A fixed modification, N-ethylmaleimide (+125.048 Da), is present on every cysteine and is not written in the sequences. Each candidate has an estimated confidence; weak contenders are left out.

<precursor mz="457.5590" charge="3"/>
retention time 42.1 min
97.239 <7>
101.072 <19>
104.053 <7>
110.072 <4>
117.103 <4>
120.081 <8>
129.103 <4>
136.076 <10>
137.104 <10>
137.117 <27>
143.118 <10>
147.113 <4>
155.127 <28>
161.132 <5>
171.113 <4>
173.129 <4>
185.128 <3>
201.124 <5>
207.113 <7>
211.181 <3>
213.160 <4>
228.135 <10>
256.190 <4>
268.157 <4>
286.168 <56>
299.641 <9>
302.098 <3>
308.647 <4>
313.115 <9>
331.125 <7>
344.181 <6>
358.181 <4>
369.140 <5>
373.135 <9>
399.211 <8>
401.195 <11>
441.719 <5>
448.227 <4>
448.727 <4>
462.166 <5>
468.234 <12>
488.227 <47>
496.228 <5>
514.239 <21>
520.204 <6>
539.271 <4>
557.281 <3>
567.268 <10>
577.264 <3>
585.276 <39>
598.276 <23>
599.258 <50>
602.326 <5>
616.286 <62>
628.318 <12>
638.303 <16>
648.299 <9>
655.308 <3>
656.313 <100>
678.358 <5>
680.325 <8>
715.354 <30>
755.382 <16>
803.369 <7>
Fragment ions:
- 155.127: y1
- 286.168: y2
- 401.195: y3
- 488.227: y4
- 616.286: y5
- 308.647: y5++
- 715.354: y6
- 358.181: y6++
- 399.211: b3
- 514.239: b4
- 585.276: b5
- 656.313: b6
- 755.382: b7
- 137.117: y1-H2O
- 268.157: y2-H2O
- 598.276: y5-H2O
- 599.258: y5-NH3
- 299.641: y5-H2O++
- 496.228: b4-H2O
- 567.268: b5-H2O
- 638.303: b6-H2O
- 256.190: a2
- 557.281: a5
- 628.318: a6
- 143.118: internal AV-CO
- 171.113: internal AV
- 228.135: internal VQ
- 302.098: internal DDA
- 313.115: internal QSD-H2O
- 331.125: internal QSD
- 373.135: internal DDAA
- 462.166: internal QSDM
- 101.072: immonium Q
- 104.053: immonium M
- 120.081: immonium F
ID: K[Label:13C(6)15N(2)]FDDAAVQSDMK[Label:13C(6)15N(2)]
Match probability: 0.99
Chemical formula: C45[13C]12H91N11[15N]4O21S
Calculated mass: 1369.6519 Da
Precursor error: +2.4 ppm
Share of listed intensity explained: 81%
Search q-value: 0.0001
Organism: Drosophila melanogaster
Measured neutral mass: 1369.655 Da
Residues whose order the peaks leave open: K1-D3

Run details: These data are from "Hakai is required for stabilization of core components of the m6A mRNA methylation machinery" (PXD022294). The analysed material came from Drosophila melanogaster. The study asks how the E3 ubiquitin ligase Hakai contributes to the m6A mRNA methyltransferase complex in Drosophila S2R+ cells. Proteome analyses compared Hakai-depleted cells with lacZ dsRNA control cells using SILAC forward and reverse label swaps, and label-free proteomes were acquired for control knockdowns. Recorded for this sample: strain: S2R+; material: cells; silac mix: Hakai knockdown (heavy) vs lacZ control knockdown (light), forward. Digestion protease: trypsin. Run on Q Exactive Plus, fragmented with HCD.